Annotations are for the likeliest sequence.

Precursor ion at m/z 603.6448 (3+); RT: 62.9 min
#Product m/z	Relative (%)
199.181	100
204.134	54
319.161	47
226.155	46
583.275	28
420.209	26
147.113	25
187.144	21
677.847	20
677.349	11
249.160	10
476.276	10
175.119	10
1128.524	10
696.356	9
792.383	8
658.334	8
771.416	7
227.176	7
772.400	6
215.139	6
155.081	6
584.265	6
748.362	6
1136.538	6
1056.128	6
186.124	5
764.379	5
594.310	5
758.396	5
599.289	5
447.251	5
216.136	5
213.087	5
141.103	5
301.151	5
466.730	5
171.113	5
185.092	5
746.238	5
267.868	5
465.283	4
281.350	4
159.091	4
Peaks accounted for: y1 +K at 147.113, y2 +G at 204.134, y3 +N(deam) at 319.161, y4 +T at 420.209, y5 +Y at 583.275, y6 +L at 696.356, y10 at 1128.524, y12²⁺ +PK at 677.349, b2 +II at 227.176, y2-H2O at 186.124, y3-H2O at 301.151, a2 at 199.181, int(IG) at 171.113, int(DP-CO) at 185.092, int(DP) at 213.087, int(PK) at 226.155, int(PKGNNF) at 658.334
Leading candidate: IIGGDPKGNNFLYTN(deam)GK (near certain)
PTMs: deamidation on N15
Formula: C81H125N21O26
Precursor mass error: +1.2 ppm
Explained intensity: 67%
Source protein: WD repeat-containing protein 1 (WDR1, F6Z8W0)
Protein positions: 22-38
Taxon: Equus caballus
Neutral mass: 1807.913 Da
Residues the ladder does not order: G3-D5, P6-K7, G8-F11

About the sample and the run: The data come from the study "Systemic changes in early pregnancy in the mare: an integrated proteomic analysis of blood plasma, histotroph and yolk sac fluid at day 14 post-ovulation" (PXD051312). The sample material stems from Equus caballus. The proteins had been digested by trypsin. Note that fragmentation was by HCD.